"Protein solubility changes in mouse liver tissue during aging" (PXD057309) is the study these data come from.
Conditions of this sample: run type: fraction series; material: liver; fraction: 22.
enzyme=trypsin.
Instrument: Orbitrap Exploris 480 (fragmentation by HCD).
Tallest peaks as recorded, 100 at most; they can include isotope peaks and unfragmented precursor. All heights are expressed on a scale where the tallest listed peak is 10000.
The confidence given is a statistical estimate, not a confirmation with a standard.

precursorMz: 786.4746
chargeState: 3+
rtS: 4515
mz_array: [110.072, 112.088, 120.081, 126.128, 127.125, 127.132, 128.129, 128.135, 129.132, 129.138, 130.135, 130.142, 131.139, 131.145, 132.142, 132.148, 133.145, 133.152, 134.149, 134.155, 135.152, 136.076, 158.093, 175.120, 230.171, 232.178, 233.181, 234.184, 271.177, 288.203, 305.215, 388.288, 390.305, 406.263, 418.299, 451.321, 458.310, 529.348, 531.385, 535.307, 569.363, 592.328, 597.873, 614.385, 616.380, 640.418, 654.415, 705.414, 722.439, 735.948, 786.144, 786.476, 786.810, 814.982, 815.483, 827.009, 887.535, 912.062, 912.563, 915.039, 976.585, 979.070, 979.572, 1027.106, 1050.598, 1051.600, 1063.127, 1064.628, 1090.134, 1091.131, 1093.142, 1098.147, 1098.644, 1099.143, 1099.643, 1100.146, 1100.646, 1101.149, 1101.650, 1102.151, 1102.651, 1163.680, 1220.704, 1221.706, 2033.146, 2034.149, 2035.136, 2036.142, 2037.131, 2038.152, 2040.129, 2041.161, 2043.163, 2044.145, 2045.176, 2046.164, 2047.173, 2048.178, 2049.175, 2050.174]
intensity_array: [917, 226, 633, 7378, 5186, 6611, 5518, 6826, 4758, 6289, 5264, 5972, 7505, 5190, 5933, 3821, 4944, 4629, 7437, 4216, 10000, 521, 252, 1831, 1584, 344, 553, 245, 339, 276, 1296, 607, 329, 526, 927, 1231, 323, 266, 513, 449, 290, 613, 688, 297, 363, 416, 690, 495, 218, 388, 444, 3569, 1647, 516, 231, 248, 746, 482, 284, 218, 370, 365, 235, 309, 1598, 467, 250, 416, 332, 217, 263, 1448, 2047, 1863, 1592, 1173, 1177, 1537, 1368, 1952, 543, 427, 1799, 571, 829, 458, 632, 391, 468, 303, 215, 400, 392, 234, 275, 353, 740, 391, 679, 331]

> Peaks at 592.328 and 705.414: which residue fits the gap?
The residue mass of leucine or isoleucine (L/I) is 113.084, which matches the gap of 113.086.

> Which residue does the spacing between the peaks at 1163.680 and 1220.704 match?
It works out to 57.024, which fits glycine (G) (residue mass 57.021).

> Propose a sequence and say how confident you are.
(tmtpro)-TEGLK(tmtpro)GIYTGLSAGLLR
Estimated confidence: secure, 99%

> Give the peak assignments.
112.088: R-17 immonium
126.128: tag reporter
127.125: tag reporter
127.132: tag reporter
128.129: tag reporter
128.135: tag reporter
129.132: tag reporter
129.138: tag reporter
130.135: tag reporter
130.142: tag reporter
131.139: tag reporter
131.145: tag reporter
132.142: tag reporter
132.148: tag reporter
133.145: tag reporter
133.152: tag reporter
134.149: tag reporter
134.155: tag reporter
135.152: tag reporter
136.076: Y immonium
158.093: y(1)-17
175.120: y(1)
271.177: y(2)-17
288.203: y(2)
305.215: cleaved tag
406.263: b(1)
458.310: y(4)
529.348: y(5)
535.307: b(2)
569.363: b(5)^2
592.328: b(3)
597.873: b(6)^2
616.380: y(6)
654.415: b(7)^2
705.414: b(4)
735.948: b(8)^2
786.476: precursor^3
786.810: precursor^3+i
814.982: b(10)^2
815.483: b(10)^2+i
827.009: y(13)^2
887.535: y(9)
912.062: y(15)^2
912.563: y(15)^2+i
915.039: b(12)^2
976.585: y(16)^2
979.070: b(14)^2
979.572: b(14)^2+i
1027.106: b(15)-17^2
1050.598: y(10)
1051.600: y(10)+i
1163.680: y(11)
1220.704: y(12)
1221.706: y(12)+i